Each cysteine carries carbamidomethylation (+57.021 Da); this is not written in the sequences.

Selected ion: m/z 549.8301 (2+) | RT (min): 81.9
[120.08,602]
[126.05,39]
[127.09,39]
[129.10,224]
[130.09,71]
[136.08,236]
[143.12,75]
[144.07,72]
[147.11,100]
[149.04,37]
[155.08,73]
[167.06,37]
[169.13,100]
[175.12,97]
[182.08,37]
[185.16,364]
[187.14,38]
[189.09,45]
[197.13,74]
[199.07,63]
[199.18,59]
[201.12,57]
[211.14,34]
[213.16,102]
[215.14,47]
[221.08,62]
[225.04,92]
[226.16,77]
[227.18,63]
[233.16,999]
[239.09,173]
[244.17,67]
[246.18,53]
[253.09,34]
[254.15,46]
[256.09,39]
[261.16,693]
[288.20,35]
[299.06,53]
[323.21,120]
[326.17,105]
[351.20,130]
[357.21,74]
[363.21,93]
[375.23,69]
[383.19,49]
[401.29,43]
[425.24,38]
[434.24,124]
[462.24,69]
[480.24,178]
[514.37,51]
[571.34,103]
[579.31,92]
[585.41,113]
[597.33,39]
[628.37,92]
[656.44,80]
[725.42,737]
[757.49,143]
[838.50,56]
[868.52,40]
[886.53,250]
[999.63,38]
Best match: LFIPGPVEVK
Confidence in the match: near certain, 99%
Elemental formula: C54H87N11O13 | Theoretical neutral mass: 1097.6485 Da | Matched intensity: 61%
Peaks accounted for:
m/z 233.16: a2
m/z 725.42: y7
m/z 261.16: b2
m/z 120.08: imm(F)
m/z 129.10: y1-H2O
m/z 480.24: internal-PGPVE
m/z 351.20: internal-PGPV
m/z 326.17: internal-PVE
m/z 571.34: y5
m/z 169.13: internal-PV-CO
m/z 147.11: y1
m/z 363.21: y7 2+
m/z 579.31: internal-PGPVEV
m/z 628.37: y6
m/z 357.21: y3-H2O
m/z 197.13: internal-PV
m/z 155.08: internal-PG
m/z 130.09: y1-NH3
m/z 375.23: y3
m/z 838.50: y8
m/z 246.18: y2
m/z 383.19: internal-GPVE
m/z 254.15: internal-GPV
m/z 127.09: internal-PG-CO
m/z 425.24: internal-PVEV
m/z 211.14: internal-IP

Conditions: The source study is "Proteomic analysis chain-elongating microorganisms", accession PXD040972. Sample conditions: organism: Clostridium kluyveri-dominated enrichment culture; material: cell pellet; medium: mineral medium. The protease here was trypsin. The peptide ions were fragmented by HCD; the mass spectrometer was Q Exactive.